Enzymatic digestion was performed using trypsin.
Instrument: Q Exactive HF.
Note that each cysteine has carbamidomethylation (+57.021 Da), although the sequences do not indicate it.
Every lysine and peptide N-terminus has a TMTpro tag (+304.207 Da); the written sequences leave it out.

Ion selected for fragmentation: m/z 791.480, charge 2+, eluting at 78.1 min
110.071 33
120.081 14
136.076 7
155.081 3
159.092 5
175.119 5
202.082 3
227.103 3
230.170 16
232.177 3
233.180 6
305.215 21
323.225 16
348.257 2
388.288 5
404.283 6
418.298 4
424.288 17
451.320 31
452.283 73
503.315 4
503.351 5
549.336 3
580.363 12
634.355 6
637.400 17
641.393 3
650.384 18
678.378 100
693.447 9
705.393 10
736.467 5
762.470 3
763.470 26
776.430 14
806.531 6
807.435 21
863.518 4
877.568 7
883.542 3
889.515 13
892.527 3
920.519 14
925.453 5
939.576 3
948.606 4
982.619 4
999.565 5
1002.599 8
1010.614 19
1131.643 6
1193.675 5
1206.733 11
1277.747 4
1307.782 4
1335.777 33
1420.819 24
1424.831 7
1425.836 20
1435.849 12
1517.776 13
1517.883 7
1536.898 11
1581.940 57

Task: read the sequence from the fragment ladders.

Given a precursor m/z of 791.480 and a charge of 2+, the neutral mass equals 1580.945 Da.

The y-ion series, read from the C-terminus, with a start of 19.018 (water plus a proton):
y1 451.320: +432.302 = K(+304.21)
y2 580.363: +129.043 = E
y3 693.447: +113.084 = L/I
y4 806.531: +113.084 = L/I
y5 877.568: +71.037 = A
y6 948.606: +71.038 = A
What is left from the last y ion to MH+: 633.35 = residues left unassigned

From the N-terminus, the b series, with one proton (1.007) as its origin:
b2 503.315: +502.308 = possibly P + T, after taking off the terminal +304.21 (order not shown)
b3 634.355: +131.040 = M
b4 705.393: +71.038 = A
b5 776.430: +71.037 = A
b6 889.515: +113.085 = L/I
b7 1002.599: +113.084 = L/I
b8 1131.643: +129.044 = E
Subtracting water and the last b ion from MH+: 432.30 = K(+304.21)

Partial sequence: <gap 502.308>MAALLEK. L is written for L/I.

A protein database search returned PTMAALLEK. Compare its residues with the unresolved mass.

502.308 = [TMTpro]-PT (calculated 502.308)
The whole peptide comes to 1580.946 Da, against 1580.945 measured.

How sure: very high
Fragment matches: 305.215: cleaved tag | 451.320: y1 | 503.315: b2 | 580.363: y2 | 634.355: b3 | 693.447: y3 | 705.393: b4 | 776.430: b5 | 806.531: y4 | 877.568: y5 | 889.515: b6 | 948.606: y6 | 1002.599: b7 | 1131.643: b8